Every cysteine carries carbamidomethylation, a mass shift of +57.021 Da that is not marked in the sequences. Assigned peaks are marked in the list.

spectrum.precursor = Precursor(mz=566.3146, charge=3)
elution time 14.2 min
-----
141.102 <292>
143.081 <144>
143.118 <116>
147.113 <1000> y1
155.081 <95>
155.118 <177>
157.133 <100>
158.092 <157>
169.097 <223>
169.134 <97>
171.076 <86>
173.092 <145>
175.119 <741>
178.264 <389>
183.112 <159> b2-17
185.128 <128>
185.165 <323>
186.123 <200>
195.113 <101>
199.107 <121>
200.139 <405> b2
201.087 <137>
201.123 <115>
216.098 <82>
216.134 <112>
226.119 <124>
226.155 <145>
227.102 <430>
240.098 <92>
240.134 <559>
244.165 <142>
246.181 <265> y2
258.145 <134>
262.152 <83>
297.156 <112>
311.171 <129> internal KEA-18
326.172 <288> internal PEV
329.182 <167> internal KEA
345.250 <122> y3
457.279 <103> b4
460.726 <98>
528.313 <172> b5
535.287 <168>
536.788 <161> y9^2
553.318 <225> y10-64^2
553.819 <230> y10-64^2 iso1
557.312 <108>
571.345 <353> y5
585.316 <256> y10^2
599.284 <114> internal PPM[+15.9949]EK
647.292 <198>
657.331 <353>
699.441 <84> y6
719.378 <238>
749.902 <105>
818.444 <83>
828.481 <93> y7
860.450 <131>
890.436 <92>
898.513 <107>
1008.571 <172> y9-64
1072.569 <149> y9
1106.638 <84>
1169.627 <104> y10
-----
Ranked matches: {"AKKEAPPM[+15.9949]EKPEVVK": "almost certain, 98%"}
Modifications: oxidation on M8; Molecular formula: C75H129N19O23S; Mass error: -0.6 ppm; Intensity explained: 38%; Bond coverage: 10 of 14; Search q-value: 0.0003; Protein match: Small ribosomal subunit protein uS19 (RPS15, P62841); Location: 63-77; Species: Homo sapiens; Order not fixed by the main ion series: A1-K2, K3-E4, P7-M8, P11-E12

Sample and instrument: In terms of species, the sample is from Homo sapiens. Sample details: strain: HEK293T expressing RUNX1-Clu-Myc; genotype: overexpression of RUNX1-Clu-Myc; treatment: MG132 then Lanatoside C; dose: MG132 5 µM; time: MG132 1 h, then Lanatoside C 6 h. Digestion of the proteins employed trypsin. Tandem mass spectra were obtained on Orbitrap Fusion Lumos by means of HCD fragmentation.